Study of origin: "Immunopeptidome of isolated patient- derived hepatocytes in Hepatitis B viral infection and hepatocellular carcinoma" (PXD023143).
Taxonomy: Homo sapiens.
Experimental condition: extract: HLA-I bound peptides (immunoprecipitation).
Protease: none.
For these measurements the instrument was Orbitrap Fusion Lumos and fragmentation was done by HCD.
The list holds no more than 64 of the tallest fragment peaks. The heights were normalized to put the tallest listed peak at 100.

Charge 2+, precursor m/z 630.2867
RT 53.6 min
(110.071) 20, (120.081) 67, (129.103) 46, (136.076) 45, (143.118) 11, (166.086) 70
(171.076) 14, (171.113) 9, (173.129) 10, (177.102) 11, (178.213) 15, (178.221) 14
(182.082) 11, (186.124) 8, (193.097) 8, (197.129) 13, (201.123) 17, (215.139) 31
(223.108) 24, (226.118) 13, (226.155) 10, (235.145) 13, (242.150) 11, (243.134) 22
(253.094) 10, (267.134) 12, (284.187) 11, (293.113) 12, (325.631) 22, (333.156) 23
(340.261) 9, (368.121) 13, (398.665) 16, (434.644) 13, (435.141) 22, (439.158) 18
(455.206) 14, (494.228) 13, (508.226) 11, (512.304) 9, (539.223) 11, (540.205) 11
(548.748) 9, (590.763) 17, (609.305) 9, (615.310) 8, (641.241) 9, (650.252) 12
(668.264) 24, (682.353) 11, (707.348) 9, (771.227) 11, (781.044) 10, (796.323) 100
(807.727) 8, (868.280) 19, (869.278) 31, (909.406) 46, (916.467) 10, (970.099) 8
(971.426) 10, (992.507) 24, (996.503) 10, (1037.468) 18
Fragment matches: 166.09 y1, 223.11 y2, 253.09 b2, 368.12 b3, 439.16 b4, 540.21 b5, 668.26 b6, 796.32 b7, 398.67 b7²⁺, 909.41 b8, 455.21 b8²⁺, 1037.47 b9, 333.16 y3-H2O, 650.25 b6-H2O, 325.63 b6-H2O²⁺, 242.15 internal QL, 110.07 immonium H, 120.08 immonium F
Plausible peptides:
- DHDATQQLQGF [secure]
Chemical formula: C53H78N16O20
Precursor mass error: +0.8 ppm
Bond coverage: 9 of 10
Source protein: Inter-alpha-trypsin inhibitor heavy chain H1 (ITIH1, P19827)
Protein positions: 461-471
Organism: Homo sapiens